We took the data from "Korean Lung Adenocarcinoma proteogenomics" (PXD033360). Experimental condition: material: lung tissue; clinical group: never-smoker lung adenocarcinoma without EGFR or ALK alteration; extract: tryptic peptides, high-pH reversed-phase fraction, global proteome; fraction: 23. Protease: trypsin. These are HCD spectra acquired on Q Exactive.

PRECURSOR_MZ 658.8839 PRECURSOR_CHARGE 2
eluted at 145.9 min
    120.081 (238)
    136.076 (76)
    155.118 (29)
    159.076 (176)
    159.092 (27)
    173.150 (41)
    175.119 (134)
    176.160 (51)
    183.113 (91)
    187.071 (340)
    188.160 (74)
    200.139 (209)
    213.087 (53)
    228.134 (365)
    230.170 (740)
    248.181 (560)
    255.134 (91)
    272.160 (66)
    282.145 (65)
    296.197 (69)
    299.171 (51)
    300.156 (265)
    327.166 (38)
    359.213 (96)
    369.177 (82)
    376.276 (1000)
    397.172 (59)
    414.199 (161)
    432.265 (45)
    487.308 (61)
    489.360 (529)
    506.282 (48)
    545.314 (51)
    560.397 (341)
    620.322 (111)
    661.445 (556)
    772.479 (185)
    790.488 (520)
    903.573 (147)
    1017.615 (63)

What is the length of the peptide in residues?
The peptide has 10 residues.

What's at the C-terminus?
Lysine (K)

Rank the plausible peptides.
DALNIETAIK[TMT6plex] 99%

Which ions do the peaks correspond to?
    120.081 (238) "n/a"
    136.076 (76) "n/a"
    155.118 (29) "n/a"
    159.076 (176) "a2"
    159.092 (27) "n/a"
    173.150 (41) "n/a"
    175.119 (134) "n/a"
    176.160 (51) "n/a"
    183.113 (91) "n/a"
    187.071 (340) "b2"
    188.160 (74) "n/a"
    200.139 (209) "LN-28 internal"
    213.087 (53) "n/a"
    228.134 (365) "LN internal"
    230.170 (740) "whole tag"
    248.181 (560) "n/a"
    255.134 (91) "n/a"
    272.160 (66) "a3"
    282.145 (65) "b3-18"
    296.197 (69) "n/a"
    299.171 (51) "ALN internal"
    300.156 (265) "b3"
    327.166 (38) "n/a"
    359.213 (96) "n/a"
    369.177 (82) "n/a"
    376.276 (1000) "y1"
    397.172 (59) "b4-17"
    414.199 (161) "b4"
    432.265 (45) "n/a"
    487.308 (61) "n/a"
    489.360 (529) "y2"
    506.282 (48) "n/a"
    545.314 (51) "n/a"
    560.397 (341) "y3"
    620.322 (111) "n/a"
    661.445 (556) "y4"
    772.479 (185) "y5-18"
    790.488 (520) "y5"
    903.573 (147) "y6"
    1017.615 (63) "y7"

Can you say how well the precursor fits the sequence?
Compared with the calculated m/z (658.8848), the error amounts to -1.3 ppm.